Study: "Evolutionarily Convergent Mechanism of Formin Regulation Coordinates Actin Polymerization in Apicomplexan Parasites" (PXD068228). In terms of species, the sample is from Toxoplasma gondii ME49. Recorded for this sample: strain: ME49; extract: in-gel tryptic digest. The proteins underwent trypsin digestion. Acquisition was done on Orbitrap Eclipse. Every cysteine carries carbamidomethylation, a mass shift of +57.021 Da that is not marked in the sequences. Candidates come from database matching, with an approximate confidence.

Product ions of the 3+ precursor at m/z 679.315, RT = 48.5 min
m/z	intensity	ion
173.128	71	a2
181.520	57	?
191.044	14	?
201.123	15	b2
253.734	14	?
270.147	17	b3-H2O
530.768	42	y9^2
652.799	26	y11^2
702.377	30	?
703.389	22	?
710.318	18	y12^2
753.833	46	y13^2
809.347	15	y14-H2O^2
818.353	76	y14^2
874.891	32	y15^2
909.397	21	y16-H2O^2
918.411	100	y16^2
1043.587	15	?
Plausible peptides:
1. SLSLESDEDTGEDRPMVR [0.90]
Intensity explained: 76%
Bond coverage: 7 of 17
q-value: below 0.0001
Protein: holo-[acyl-carrier-protein] synthase (TGME49_214440, S8ET05)
Protein positions: 306-323
Taxon: Toxoplasma gondii
Stretches of unproven order: S1-L2, E8-D9, T10-R18